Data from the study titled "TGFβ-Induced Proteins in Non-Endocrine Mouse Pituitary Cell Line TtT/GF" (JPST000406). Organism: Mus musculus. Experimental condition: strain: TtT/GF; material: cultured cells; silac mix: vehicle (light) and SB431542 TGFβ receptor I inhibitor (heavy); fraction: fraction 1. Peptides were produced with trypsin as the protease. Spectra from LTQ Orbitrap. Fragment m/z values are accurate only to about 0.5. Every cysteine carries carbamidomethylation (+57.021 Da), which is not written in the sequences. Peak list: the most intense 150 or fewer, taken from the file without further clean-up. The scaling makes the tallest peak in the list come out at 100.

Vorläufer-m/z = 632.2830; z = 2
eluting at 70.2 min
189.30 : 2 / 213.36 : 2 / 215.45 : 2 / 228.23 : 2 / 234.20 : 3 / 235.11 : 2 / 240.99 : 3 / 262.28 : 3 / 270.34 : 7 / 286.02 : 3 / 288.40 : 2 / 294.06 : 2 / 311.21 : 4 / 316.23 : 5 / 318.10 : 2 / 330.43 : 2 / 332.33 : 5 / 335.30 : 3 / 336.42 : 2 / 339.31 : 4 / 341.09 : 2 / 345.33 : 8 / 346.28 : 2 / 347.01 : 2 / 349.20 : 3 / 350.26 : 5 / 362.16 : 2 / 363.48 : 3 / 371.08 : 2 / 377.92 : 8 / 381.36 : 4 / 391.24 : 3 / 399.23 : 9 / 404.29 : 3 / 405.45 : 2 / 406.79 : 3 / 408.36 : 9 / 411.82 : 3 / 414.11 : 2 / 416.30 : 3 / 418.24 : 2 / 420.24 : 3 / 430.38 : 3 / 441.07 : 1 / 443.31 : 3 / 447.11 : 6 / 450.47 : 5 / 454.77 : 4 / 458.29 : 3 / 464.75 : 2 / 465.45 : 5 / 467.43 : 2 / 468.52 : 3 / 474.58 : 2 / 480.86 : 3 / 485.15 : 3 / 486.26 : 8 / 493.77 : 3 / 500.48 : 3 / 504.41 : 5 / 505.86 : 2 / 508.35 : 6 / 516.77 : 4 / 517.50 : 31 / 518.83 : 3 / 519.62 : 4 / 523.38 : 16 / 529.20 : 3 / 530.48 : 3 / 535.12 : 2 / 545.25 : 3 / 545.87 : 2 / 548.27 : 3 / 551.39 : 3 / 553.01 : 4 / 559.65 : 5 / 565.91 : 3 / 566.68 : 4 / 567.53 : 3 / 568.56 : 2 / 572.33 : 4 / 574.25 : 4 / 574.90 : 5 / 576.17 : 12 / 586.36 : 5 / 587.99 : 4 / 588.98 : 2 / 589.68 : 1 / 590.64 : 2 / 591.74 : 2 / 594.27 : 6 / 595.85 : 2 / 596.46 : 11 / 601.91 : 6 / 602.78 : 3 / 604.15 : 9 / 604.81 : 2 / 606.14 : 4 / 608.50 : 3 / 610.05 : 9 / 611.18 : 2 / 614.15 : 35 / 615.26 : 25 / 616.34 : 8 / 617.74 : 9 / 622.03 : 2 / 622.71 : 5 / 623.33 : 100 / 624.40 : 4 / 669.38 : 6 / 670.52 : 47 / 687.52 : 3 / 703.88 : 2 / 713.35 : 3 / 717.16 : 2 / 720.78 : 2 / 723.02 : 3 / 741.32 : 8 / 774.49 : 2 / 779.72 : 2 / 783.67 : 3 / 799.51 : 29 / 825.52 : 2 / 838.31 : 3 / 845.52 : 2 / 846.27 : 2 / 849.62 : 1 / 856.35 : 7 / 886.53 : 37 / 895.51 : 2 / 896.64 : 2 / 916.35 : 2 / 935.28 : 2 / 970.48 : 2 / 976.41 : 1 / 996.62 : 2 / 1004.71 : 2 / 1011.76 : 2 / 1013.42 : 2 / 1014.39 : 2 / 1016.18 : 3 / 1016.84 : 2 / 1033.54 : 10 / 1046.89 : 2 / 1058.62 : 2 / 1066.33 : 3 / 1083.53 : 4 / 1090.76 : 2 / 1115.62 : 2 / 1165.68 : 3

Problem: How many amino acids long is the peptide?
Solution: 10 residues.

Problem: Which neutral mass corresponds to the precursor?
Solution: 1262.551 Da, the result of (m/z minus 1.00728) times 2.

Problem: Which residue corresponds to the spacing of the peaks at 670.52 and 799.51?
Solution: The peaks are 128.99 apart, matching glutamate (E) with residue mass 129.04.

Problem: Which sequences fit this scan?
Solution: DDFSEFDNLR(+6) [secure]

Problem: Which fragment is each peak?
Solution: 350.26 = a3 | 408.36 = y3 | 517.50 = y8++ | 523.38 = y4 | 576.17 = b5-H2O | 594.27 = b5 | 623.33 = parent-H2O++ | 670.52 = y5 | 741.32 = b6 | 799.51 = y6 | 838.31 = b7-H2O | 856.35 = b7 | 886.53 = y7 | 970.48 = b8 | 1033.54 = y8 | 1083.53 = b9

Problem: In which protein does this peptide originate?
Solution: Epsin-2 (Epn2, Q8CHU3), residues 413 to 422.

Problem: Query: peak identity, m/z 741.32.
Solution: m/z 741.32 is b6: the first 6 residues (DDFSEF), charge 1+.

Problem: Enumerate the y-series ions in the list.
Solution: y3, y4, y5, y6, y7 and y8.